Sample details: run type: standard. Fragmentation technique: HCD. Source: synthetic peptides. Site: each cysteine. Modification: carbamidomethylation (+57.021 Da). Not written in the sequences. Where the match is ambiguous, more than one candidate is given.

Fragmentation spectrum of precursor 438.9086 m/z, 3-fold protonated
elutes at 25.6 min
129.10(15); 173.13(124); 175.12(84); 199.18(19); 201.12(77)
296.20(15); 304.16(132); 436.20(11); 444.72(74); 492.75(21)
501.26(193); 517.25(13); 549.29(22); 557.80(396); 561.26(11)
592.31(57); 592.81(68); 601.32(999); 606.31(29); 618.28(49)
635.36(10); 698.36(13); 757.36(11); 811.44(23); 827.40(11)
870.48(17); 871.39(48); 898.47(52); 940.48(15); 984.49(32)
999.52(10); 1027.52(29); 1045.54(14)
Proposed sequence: ISLLNRGQEER
Estimated confidence: confident, 99%
Competing matches: none close
PTMs: none
Chemical formula: C54H95N19O19
Matched intensity: 90%
Bond coverage: 8 of 10
Order not fixed by the main ion series: N5-R6, Q8-E9
Assigned peaks: 175.12: y1 +R, 304.16: y2 +E, 561.26: y4 +QE, 618.28: y5 +G, 444.72: y7++ +NR, 501.26: y8++ +L, 557.80: y9++ +L, 601.32: y10++ +S, 201.12: b2 +IS, 757.36: y6-NH3, 871.39: y7-NH3, 436.20: y7-NH3++, 984.49: y8-NH3, 492.75: y8-NH3++, 549.29: y9-NH3++, 592.31: y10-H2O++, 592.81: y10-NH3++, 296.20: b3-H2O, 173.13: a2